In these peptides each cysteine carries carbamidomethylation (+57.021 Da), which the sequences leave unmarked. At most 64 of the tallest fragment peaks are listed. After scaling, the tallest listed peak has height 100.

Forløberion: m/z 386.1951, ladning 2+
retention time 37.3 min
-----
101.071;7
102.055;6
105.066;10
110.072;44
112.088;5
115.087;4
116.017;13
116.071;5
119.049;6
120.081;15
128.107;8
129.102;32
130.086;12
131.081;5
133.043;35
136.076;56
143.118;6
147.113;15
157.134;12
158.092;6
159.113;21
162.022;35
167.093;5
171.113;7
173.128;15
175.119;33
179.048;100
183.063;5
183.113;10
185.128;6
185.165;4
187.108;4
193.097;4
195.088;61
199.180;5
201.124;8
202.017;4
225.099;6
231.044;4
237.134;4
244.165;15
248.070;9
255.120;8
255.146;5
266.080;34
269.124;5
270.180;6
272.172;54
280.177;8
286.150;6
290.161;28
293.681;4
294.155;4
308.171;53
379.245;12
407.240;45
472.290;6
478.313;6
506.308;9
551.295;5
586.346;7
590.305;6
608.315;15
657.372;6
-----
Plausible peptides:
1. HGIVVSC 0.95
Theoretical neutral mass: 770.3745 Da
Precursor mass error: +1.5 ppm
Cleavages seen: 5 of 6
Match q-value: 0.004
Precursor neutral mass: 770.376 Da
Cleavage: one end was not made by the enzyme
Peak labels: 110.072 -> imm H | 133.043 -> imm C(cam) | 167.093 -> a2 | 179.048 -> y1 | 195.088 -> b2 | 248.070 -> y2-H2O | 266.080 -> y2 | 270.180 -> int GIV | 280.177 -> a3 | 290.161 -> b3-H2O | 308.171 -> b3 | 379.245 -> a4 | 407.240 -> b4 | 478.313 -> a5 | 506.308 -> b5

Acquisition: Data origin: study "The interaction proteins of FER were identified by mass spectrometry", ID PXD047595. The material is from Arabidopsis thaliana. Experimental condition: genotype: FER-GFP transgenic; treatment: FER-GFP pull-down. Protein cleavage by trypsin. Which instrument and fragmentation? Q Exactive Plus and HCD.